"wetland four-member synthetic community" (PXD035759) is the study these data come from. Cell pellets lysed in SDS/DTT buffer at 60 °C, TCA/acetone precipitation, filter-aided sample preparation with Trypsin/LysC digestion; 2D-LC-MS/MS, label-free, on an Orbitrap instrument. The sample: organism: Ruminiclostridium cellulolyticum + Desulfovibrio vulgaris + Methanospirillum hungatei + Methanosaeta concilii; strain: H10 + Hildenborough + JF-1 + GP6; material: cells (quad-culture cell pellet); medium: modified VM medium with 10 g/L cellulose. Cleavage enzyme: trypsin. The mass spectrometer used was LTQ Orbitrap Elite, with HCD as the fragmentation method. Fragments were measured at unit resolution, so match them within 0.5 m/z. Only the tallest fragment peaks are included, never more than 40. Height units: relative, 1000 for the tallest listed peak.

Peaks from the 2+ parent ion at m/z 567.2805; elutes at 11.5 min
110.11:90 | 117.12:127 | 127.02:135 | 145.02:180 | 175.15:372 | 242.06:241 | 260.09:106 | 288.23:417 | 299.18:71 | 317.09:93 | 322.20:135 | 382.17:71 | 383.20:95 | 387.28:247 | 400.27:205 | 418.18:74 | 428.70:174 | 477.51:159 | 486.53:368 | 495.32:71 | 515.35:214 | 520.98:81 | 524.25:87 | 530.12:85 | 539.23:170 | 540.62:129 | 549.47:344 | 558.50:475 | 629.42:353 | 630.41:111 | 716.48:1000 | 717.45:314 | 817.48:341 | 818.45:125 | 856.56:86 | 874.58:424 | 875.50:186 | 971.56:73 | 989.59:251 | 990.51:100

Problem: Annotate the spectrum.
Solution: 175.15 = y1 +R; 288.23 = y2 +L; 387.28 = y3 +V; 515.35 = y4 +Q; 629.42 = y5 +N; 716.48 = y6 +S; 817.48 = y7 +T; 874.58 = y8 +G; 989.59 = y9 +D; 495.32 = y9++; 145.02 = b2 +GS; 260.09 = b3 +D; 317.09 = b4 +G; 418.18 = b5 +T; 856.56 = y8-H2O; 971.56 = y9-H2O; 127.02 = b2-H2O; 242.06 = b3-H2O; 299.18 = b4-H2O; 117.12 = a2; 400.27 = b5-H2O or y7-H2O++; 558.50 = prec-H2O++; 630.41 = y5 M+1; 717.45 = y6 M+1; 818.45 = y7 M+1; 875.50 = y8 M+1; 990.51 = y9 M+1

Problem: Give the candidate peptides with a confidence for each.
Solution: {"GSDGTSNQVLR": "99%"}